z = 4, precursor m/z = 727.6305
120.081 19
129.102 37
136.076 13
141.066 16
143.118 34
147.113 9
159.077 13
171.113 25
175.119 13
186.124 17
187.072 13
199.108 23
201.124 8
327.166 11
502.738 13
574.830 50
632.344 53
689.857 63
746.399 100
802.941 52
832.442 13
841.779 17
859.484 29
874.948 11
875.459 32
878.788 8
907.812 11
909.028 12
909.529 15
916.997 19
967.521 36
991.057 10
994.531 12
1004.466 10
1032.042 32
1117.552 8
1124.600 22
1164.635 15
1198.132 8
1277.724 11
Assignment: ADPTGAFGKETDLLLDDSLVSIFGNRR
Confidence: 99%
Also possible: none found
Modified residues: none
Chemical formula: C127H203N35O43
Precursor mass error: +5.3 ppm
Matched intensity: 75%
Cleavages seen: 15 of 26
Source protein: Peroxiredoxin-5, mitochondrial (PRDX5, P30044)
Residues: 151-177
Taxon: Homo sapiens
Observed mass: 2906.493 Da
Order not shown by the fragments: A1-D2, G5-A6, G8-K9, S18-R26
Assignments: 120.08 [imm F] | 159.08 [a2] | 171.11 [internal-PT-CO] | 175.12 [y1] | 186.12 [internal-GK] | 187.07 [b2] | 199.11 [internal-PT] | 201.12 [internal-SL] | 327.17 [internal-PTGA] | 574.83 [y10²⁺] | 632.34 [y11²⁺] | 689.86 [y12²⁺] | 746.40 [y13²⁺] | 802.94 [y14²⁺] | 832.44 [y7-NH3] | 841.78 [y23³⁺] | 859.48 [y15²⁺] | 875.46 [y24³⁺] | 907.81 [y25³⁺] | 917.00 [y16²⁺] | 967.52 [y17²⁺] | 1032.04 [y18²⁺] | 1124.60 [y20²⁺] | 1198.13 [y21²⁺]

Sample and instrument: This sample is of Homo sapiens origin. Recorded for this sample: clinical group: histologically normal; time: adult; material: natural killer cells; extract: basic reversed-phase peptide fractionation; method: basic reversed-phase fractionation, LTQ Orbitrap Elite; fraction: 26. Spectra were acquired by HCD fragmentation.